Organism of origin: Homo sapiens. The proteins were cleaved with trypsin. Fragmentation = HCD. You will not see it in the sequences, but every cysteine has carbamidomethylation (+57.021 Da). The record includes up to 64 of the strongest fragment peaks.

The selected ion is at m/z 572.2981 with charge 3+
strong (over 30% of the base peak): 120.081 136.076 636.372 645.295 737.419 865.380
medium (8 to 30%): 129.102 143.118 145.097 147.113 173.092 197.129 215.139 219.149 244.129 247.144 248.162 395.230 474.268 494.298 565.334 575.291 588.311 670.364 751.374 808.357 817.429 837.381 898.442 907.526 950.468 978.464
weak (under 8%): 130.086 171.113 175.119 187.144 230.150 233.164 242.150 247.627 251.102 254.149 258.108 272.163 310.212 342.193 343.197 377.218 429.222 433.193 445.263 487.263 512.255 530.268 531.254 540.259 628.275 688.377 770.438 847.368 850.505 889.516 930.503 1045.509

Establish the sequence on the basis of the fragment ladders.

The uncharged mass of the precursor at m/z 572.2981 (3+) is 1713.872 Da.

y ladder (C-terminus first), start = water + proton (19.018):
y1 147.113: +128.095 = K
y2 248.162: +101.049 = T
y3 395.230: +147.068 = F
y4 494.298: +99.068 = V
y5 565.334: +71.036 = A
y6 636.372: +71.038 = A
y7 737.419: +101.047 = T
y8 850.505: +113.086 = L/I
y9 907.526: +57.021 = G
Beyond the last y ion, up to the whole peptide (MH+): 807.35 = an unassigned stretch

b series | from N-terminus | start H+ (1.007):
b 429.222: +428.215 = an unassigned stretch
b 530.268: +101.046 = T
b 645.295: +115.027 = D
b 808.357: +163.062 = Y
b 865.380: +57.023 = G
b 978.464: +113.084 = L/I

Result: [428.215 Da]TDYGLTAAVFTK, incomplete where a mass is shown. Each L may be isoleucine.

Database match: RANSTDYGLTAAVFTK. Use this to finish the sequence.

RANS accounts for the 428.215 gap (calc. 428.213).
The peptide's calculated mass is 1713.869 Da.

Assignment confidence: confident
Peak assignments: 120.081 -> F immonium, 129.102 -> y1-H2O, 130.086 -> y1-NH3, 136.076 -> Y immonium, 143.118 -> internal GL-CO, 145.097 -> internal TA-CO, 147.113 -> y1, 171.113 -> internal GL, 173.092 -> internal TA, 187.144 -> internal LT-CO, 197.129 -> internal LT-H2O, 215.139 -> internal LT, 219.149 -> internal VF-CO, 230.150 -> y2-H2O, 242.150 -> internal AAV, 244.129 -> internal TAA, 247.144 -> internal VF, 248.162 -> y2, 254.149 -> internal GLT-H2O, 272.163 -> internal GLT, 343.197 -> internal GLTA, 377.218 -> y3-H2O, 395.230 -> y3, 429.222 -> b4, 433.193 -> b8++, 445.263 -> y9-H2O++, 494.298 -> y4, 512.255 -> b5-H2O, 530.268 -> b5, 531.254 -> b10-H2O++, 540.259 -> b10++, 565.334 -> y5, 628.275 -> b6-NH3, 636.372 -> y6, 645.295 -> b6, 737.419 -> y7, 808.357 -> b7, 837.381 -> a8, 847.368 -> b8-H2O, 850.505 -> y8, 865.380 -> b8, 889.516 -> y9-H2O, 907.526 -> y9, 950.468 -> a9, 978.464 -> b9